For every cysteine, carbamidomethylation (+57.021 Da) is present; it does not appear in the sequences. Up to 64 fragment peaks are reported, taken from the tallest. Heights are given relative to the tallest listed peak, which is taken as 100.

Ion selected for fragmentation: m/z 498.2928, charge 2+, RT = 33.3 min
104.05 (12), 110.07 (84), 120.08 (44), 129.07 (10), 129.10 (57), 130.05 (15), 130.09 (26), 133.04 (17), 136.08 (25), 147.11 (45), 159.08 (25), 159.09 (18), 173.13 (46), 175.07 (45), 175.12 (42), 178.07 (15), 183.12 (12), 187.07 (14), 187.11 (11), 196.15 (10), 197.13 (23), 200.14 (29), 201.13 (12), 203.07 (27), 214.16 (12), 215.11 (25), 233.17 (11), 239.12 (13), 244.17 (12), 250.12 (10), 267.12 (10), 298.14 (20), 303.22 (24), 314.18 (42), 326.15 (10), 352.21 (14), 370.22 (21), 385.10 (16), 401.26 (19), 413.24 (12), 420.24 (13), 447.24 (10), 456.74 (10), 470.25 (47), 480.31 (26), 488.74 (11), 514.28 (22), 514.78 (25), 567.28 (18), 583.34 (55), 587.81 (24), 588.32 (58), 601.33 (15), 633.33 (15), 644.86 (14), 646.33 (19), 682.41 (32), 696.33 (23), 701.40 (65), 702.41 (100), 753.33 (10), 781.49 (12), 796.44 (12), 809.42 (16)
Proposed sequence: VDVVIGTHR - 99%
Chemical formula: C43H74N14O13; Precursor mass error: +15.1 ppm; Share of listed intensity explained: 23%; Residues the ladder does not order: V1-D2, G6-H8
Explained peaks: 110.07 Imm-H | 583.34 y5 | 470.25 y4 | 175.12 y1 | 314.18 b3 | 682.41 y6 | 215.11 b2 | 413.24 b4 | 781.49 y7 | 187.11 a2

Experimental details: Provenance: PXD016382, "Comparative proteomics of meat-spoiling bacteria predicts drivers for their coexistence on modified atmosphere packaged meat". Protein digestion was performed with trypsin. For these measurements the instrument was Q Exactive HF-X and fragmentation was done by HCD.